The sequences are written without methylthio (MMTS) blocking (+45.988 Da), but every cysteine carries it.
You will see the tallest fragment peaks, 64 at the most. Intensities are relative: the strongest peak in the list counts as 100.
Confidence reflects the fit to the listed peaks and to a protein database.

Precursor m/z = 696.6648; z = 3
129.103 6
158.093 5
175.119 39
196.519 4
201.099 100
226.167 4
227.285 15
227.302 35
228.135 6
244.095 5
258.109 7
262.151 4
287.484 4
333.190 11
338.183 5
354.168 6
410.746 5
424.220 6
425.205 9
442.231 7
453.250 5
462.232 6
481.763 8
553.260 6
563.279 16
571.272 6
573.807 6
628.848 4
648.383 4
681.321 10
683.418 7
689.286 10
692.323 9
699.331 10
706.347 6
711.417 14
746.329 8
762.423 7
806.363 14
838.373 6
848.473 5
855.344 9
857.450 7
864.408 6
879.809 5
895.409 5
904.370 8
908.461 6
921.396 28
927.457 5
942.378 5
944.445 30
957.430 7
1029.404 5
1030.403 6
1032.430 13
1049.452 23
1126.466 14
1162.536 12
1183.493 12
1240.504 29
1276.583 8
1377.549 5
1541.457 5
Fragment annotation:
ion	m/z
y(1) +R	175.119
y(2) +S	262.151
y(3) +A	333.190
y(4) +E	462.232
y(5) +T	563.279
y(6) +E	692.323
y(7) +N	806.363
y(8) +D	921.396
y(9) +Q	1049.452
y(10) +L	1162.536
y(11) +N	1276.583
b(2) +QE	258.109
b(4) +IA	442.231
b(5) +E	571.272
b(6) +Q	699.331
y(1)-17	158.093
y(8)-17	904.370
y(9)-17	1032.430
b(3)-17	354.168
b(4)-18	424.220
b(4)-17	425.205
b(5)-18	553.260
b(6)-18	681.321
Peptide: QEIAEQLNLQDNETEASR
Confidence: 0.99
Mods: none
Calculated mass: 2086.9767 Da
Backbone bonds with an ion: 15 of 17
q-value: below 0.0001
Stretches of unproven order: Q1-E2, I3-A4

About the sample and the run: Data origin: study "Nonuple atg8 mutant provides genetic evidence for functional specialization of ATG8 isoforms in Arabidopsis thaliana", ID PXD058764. Sampled organism(s): Arabidopsis thaliana. Experimental condition: strain: Col-0; material: seedlings, 7-day-old; extract: streptavidin pull-down of biotinylated proteins, on-bead trypsin digest. The enzyme used for digestion was trypsin. Setup: Orbitrap Exploris 480, HCD.